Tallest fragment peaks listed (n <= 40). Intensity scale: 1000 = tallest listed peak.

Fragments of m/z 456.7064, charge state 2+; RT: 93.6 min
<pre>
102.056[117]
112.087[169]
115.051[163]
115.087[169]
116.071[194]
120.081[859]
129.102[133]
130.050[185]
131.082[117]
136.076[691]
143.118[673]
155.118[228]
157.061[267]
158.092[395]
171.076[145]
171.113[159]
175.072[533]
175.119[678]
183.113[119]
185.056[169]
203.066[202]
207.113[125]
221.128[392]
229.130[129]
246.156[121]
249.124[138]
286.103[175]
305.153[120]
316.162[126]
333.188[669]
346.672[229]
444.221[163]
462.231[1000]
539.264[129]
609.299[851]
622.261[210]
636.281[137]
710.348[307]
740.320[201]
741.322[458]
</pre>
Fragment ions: y4 = 462.23; imm(F) = 120.08; y5 = 609.30; y1 = 175.12; y3 = 333.19; a2 = 175.07; y1-NH3 = 158.09; TF-CO internal = 221.13; y6 = 710.35; y6-H2O++ = 346.67; b2 = 203.07; b3-H2O = 286.10; b2-H2O = 185.06; imm(R-NH3) = 112.09; y4-H2O = 444.22; TF internal = 249.12; y2-NH3 = 229.13; y3-NH3 = 316.16; y2 = 246.16; y5++ = 305.15; imm(E) = 102.06
Call: DSTFESAR, 99%
Precursor mass error: -0.2 ppm
Backbone bonds with an ion: 6 of 7
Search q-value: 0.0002
Residues whose order the peaks leave open: D1-S2

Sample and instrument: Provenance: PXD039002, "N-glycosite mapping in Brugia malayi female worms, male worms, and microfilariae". The specimen is from Brugia malayi. Digestion protease: trypsin. The mass spectrometer used for acquisition was Q Exactive.